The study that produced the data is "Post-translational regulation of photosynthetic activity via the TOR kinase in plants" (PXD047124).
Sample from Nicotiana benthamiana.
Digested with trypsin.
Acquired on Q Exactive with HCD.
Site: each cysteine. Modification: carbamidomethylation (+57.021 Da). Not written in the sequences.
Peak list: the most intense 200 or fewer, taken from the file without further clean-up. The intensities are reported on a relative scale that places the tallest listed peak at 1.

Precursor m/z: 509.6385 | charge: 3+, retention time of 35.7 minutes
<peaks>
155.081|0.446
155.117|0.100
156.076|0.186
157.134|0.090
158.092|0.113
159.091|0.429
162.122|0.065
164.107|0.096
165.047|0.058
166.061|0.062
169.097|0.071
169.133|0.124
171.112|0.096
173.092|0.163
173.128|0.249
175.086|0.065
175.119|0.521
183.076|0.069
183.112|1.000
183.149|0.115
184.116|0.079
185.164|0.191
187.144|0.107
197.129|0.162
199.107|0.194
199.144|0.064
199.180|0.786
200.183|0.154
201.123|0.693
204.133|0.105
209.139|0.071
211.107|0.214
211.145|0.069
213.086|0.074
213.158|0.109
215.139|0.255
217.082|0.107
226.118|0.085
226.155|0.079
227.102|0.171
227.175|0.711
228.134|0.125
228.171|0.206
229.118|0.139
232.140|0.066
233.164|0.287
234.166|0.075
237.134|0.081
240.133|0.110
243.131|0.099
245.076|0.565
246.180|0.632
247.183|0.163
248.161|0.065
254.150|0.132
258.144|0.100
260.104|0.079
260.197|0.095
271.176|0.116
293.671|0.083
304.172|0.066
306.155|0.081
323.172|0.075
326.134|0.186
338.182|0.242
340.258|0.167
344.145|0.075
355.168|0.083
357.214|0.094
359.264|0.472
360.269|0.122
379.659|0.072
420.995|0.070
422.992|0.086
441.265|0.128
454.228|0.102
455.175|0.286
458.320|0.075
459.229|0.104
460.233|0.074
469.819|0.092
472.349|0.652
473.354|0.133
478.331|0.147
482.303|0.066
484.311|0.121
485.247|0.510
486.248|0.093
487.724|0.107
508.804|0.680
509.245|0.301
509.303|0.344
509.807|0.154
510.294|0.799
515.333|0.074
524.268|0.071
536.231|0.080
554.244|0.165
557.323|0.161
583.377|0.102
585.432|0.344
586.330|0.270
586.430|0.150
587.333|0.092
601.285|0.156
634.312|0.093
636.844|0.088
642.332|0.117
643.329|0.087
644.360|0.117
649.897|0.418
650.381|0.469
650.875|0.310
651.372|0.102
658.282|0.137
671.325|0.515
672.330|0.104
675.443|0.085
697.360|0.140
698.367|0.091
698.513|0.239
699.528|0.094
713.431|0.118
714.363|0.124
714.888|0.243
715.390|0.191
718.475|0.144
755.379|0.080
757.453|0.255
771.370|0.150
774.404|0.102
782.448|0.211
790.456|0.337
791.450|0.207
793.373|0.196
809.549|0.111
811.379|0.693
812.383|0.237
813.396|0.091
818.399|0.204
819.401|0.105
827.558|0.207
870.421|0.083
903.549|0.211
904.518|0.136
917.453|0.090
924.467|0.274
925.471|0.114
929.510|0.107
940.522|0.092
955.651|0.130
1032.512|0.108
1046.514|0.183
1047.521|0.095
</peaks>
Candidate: EVDEVKELIIIVK 0.99
Modified residues: none
Elemental formula: C70H123N15O22
Theoretical neutral mass: 1525.8967 Da
Precursor error: -2.0 ppm
Share of listed intensity explained: 27%
Backbone bonds with an ion: 9 of 12
Precursor neutral mass: 1525.894 Da
Order taken from the database: E1-V2, E4-V5, V12-K13
Fragment assignments: y2 246.180; y3 359.264; y4 472.349; y5 585.432; y6 698.513; y7 827.558; y8 955.651; y8 2+ 478.331; y11 2+ 649.897; b2 229.118; b3 344.145; y2-H2O 228.171; y7-H2O 809.549; y8-NH3 2+ 469.819; y10-H2O 2+ 583.377; b2-H2O 211.107; b3-H2O 326.134; b4-H2O 455.175; b5-H2O 554.244; b7-H2O 811.379; b8-H2O 924.467; a2 201.123; LII internal 340.258; EVK internal 357.214; KELI internal 484.311; y2 13C 247.183; y3 13C 360.269; y4 13C 473.354; y5 13C 586.430; b7-H2O 13C 812.383; b8-H2O 13C 925.471